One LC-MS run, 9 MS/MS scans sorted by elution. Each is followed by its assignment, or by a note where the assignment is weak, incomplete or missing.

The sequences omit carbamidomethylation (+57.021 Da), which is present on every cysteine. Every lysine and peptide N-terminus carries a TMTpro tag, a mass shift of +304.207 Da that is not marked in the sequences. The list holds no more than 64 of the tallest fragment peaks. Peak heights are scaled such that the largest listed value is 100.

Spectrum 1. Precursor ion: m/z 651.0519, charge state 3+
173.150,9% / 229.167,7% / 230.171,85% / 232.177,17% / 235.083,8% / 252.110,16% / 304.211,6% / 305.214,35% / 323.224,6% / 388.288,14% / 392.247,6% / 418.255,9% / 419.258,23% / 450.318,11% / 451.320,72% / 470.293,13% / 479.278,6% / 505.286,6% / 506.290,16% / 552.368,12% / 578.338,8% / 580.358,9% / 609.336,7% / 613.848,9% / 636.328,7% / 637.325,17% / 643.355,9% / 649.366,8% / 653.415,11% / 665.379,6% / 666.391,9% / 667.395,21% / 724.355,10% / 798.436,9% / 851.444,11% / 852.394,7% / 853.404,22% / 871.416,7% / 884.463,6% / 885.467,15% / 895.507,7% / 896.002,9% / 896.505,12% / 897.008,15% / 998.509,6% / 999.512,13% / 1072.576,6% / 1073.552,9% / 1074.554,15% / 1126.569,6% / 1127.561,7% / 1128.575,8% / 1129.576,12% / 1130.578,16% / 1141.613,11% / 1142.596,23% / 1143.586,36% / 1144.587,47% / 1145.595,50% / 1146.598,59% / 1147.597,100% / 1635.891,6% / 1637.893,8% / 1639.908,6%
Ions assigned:
mz,ion
451.320,y1 +K
552.368,y2 +T
653.415,y3 +T
506.290,y7^2
470.293,b3^2 +KSD
613.848,b6^2 +ESA
649.366,b7^2 +A
305.214,cleaved tag
Sequence: KSDESAATTK at M+1
Certainty: 90%
Intensity explained: 16% | Bond coverage: 5 of 9

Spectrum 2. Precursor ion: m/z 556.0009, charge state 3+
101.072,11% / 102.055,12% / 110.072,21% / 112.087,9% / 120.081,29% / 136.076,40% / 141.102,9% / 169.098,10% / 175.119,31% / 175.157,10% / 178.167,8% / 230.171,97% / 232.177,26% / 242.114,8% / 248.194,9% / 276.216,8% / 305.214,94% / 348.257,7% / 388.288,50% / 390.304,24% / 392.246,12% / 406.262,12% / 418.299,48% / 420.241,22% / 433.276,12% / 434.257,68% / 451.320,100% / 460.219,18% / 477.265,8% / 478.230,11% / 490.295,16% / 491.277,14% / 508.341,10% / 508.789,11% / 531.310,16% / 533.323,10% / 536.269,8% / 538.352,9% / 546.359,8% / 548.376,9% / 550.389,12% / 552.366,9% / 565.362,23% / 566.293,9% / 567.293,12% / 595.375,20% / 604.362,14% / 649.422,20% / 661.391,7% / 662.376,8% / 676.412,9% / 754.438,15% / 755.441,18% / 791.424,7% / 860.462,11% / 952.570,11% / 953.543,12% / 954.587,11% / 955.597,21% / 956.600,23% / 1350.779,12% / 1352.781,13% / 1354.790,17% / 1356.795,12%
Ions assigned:
mz,ion
451.320,y1 +K
552.366,y2 +T
649.422,y3 +P
418.299,b1 +I
508.789,b6^2
390.304,a1
102.055,E immonium
112.087,R-NH3 immonium
305.214,cleaved tag
Sequence: IPTERDPTK at M+1
Certainty: 98%
Intensity explained: 26% | Bond coverage: 4 of 8

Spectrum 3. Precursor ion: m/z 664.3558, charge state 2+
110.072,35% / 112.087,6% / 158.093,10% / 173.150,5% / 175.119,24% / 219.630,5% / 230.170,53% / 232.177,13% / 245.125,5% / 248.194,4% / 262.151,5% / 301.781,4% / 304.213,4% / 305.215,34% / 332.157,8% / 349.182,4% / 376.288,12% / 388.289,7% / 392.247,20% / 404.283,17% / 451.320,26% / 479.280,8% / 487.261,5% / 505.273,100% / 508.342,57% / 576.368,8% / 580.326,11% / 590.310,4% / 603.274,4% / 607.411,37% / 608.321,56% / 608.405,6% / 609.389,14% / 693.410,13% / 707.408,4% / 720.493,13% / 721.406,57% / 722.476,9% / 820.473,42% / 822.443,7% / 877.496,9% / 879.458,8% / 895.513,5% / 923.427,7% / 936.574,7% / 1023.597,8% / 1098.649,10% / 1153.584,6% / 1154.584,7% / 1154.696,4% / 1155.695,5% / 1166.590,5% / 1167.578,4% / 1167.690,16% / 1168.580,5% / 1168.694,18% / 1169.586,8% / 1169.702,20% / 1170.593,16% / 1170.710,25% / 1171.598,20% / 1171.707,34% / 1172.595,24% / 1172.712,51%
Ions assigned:
mz,ion
175.119,y1 +R
262.151,y2 +S
349.182,y3 +S
505.273,y5 +GV
923.427,y9
404.283,b1 +V
576.368,b3 +TA
707.408,b4 +M
822.443,b5 +D
879.458,b6 +G
158.093,y1-NH3
245.125,y2-NH3
332.157,y3-NH3
487.261,y5-H2O
603.274,y6-NH3
376.288,a1
112.087,R-NH3 immonium
305.215,cleaved tag
Sequence: VTAMDGVSSR at M+1
Certainty: 99%
Intensity explained: 25% | Bond coverage: 8 of 9

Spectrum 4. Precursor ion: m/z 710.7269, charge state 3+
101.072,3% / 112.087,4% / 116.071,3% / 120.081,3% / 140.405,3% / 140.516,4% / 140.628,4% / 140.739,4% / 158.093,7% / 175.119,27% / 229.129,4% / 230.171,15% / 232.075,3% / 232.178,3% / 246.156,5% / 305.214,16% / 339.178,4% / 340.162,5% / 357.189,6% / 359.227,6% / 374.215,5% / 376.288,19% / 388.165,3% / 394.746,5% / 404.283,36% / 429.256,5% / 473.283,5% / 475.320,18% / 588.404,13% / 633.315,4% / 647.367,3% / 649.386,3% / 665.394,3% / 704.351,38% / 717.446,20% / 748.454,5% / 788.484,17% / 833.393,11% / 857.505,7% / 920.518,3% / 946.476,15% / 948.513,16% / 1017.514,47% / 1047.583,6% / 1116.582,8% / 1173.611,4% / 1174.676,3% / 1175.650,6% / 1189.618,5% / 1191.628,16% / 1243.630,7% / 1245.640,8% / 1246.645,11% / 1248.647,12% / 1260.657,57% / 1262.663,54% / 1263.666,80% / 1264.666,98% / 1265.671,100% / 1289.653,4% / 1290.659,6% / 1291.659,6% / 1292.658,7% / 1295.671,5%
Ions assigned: no assignments
Sequence: not identified

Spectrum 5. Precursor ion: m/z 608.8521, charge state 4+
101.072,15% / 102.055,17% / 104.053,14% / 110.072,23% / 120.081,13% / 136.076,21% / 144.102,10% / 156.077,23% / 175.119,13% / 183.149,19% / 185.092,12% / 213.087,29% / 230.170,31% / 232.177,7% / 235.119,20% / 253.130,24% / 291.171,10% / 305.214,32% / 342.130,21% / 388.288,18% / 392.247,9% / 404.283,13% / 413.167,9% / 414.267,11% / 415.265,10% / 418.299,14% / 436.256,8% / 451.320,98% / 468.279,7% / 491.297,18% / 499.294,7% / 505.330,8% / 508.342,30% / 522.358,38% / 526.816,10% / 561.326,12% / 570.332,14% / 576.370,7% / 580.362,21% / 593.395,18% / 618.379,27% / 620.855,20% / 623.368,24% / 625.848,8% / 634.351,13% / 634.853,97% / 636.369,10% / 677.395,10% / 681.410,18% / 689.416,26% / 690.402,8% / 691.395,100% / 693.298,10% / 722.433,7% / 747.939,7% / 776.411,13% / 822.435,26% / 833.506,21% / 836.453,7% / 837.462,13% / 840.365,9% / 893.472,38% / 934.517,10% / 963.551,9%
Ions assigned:
mz,ion
451.320,y1 +K
580.362,y2 +E
681.410,y3 +T
491.297,b3^2 +KED
526.816,b4^2 +A
570.332,b5^2 +S
634.853,b6^2 +E
691.395,b7^2 +I
747.939,b8^2 +I
561.326,b5-H2O^2
625.848,b6-H2O^2
101.072,Q immonium
102.055,E immonium
305.214,cleaved tag
Sequence: KEDASEIIQQTEK at M+1
Certainty: 95%
Intensity explained: 37% | Bond coverage: 9 of 12

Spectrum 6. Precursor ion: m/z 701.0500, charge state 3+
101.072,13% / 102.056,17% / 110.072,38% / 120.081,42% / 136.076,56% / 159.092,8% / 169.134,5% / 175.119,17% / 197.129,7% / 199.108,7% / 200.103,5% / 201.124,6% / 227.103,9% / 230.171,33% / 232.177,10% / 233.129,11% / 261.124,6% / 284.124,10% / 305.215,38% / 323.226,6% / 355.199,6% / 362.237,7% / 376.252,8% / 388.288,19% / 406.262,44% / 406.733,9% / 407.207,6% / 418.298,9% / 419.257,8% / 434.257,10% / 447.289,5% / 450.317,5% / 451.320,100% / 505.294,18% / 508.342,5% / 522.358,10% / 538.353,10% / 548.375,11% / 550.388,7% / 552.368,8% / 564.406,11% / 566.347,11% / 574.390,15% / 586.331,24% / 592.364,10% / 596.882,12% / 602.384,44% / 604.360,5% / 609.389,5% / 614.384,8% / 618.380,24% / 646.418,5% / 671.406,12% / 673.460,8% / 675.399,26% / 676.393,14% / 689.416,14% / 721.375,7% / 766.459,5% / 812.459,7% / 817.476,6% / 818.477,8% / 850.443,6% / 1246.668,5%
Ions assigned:
mz,ion
451.320,y1 +K
566.347,y2 +D
766.459,y4 +SL
376.252,b1 +A
447.289,b2 +A
675.399,b4 +LD
812.459,b5 +H
406.733,b5^2
110.072,H immonium
120.081,F immonium
136.076,Y immonium
305.215,cleaved tag
Sequence: AALDHPYFDSLDK at M+1
Certainty: 99%
Intensity explained: 37% | Bond coverage: 7 of 12

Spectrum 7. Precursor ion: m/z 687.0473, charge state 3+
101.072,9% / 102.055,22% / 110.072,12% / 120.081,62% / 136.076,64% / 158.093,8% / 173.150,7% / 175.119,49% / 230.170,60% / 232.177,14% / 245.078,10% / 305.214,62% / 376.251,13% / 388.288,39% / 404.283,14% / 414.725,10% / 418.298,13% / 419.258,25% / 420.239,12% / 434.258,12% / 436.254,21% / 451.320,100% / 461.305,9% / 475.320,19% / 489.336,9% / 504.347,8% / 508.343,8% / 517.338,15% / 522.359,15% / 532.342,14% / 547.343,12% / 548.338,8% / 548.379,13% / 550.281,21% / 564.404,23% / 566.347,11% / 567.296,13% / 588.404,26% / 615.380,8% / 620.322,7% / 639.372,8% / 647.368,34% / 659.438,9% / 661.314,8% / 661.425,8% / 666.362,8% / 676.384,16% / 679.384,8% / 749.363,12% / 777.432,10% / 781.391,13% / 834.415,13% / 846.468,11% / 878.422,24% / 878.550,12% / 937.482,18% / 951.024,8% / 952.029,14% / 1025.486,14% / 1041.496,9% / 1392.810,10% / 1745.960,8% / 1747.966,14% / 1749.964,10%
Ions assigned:
mz,ion
175.119,y1 +R
517.338,y6^2
639.372,y8^2 +ED
436.254,b1 +M
567.296,b2 +M
666.362,b3 +V
781.391,b4 +D
158.093,y1-NH3
661.425,y3-NH3
102.055,E immonium
305.214,cleaved tag
Sequence: MMVDEDLELAKR at M+1
Certainty: 80%

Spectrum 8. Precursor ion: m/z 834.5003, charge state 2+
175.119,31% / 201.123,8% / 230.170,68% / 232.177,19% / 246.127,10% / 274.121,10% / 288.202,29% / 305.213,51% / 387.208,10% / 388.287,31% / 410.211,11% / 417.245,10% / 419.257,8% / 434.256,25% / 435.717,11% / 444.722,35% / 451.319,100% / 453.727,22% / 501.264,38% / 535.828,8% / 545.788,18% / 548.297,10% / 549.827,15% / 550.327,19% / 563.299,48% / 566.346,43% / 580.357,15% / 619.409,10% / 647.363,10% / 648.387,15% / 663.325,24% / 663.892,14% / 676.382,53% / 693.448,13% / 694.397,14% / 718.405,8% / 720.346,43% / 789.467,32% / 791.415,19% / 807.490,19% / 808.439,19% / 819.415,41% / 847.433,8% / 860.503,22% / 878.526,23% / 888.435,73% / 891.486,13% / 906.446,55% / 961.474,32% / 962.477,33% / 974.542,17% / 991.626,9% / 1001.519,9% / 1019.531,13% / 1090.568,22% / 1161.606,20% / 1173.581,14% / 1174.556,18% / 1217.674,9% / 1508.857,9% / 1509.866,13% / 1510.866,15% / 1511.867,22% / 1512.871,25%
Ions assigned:
mz,ion
451.319,y1 +K
580.357,y2 +E
693.448,y3 +L
807.490,y4 +N
878.526,y5 +A
434.256,b1 +E
563.299,b2 +E
676.382,b3 +I
789.467,b4 +I
860.503,b5 +A
974.542,b6 +N
648.387,a3
305.213,cleaved tag
Sequence: EEIIANLEK at M+1
Certainty: 99%
Intensity explained: 29% | Bond coverage: 8 of 8

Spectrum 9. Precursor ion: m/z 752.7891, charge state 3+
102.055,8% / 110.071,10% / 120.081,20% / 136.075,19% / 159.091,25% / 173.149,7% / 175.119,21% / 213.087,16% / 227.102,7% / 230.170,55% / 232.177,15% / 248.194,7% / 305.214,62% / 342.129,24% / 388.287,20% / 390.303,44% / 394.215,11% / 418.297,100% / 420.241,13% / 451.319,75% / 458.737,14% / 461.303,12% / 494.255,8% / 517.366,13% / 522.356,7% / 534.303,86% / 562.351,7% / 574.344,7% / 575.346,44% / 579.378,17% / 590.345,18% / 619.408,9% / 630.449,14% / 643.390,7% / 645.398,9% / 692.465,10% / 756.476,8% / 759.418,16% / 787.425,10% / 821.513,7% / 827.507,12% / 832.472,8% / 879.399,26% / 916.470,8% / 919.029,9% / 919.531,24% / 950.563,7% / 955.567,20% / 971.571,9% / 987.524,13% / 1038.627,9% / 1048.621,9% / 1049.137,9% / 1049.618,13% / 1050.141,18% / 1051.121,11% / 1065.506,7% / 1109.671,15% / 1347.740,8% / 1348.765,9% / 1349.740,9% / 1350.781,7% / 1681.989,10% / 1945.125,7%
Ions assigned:
mz,ion
451.319,y1 +K
579.378,y2 +Q
692.465,y3 +I
821.513,y4 +E
919.029,y10^2
418.297,b1 +L
759.418,b4 +PED
562.351,y2-NH3
390.303,a1
342.129,PED internal
102.055,E immonium
305.214,cleaved tag
919.531,y10^2 iso1
Sequence: LPEDIKEEIQK at M+2
Certainty: 99%
Intensity explained: 35% | Bond coverage: 6 of 10

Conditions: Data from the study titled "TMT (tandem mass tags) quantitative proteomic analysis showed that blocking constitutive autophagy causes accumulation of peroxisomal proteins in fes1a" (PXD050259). The analysed material came from Arabidopsis thaliana. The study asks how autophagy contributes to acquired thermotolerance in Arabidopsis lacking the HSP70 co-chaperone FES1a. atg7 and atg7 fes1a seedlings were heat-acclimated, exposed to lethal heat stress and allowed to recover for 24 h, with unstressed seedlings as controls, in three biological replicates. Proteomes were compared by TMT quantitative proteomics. Conditions of this sample: material: seedlings; medium: MS solid medium. Proteins were subjected to digestion with trypsin. These are HCD spectra acquired on Q Exactive HF.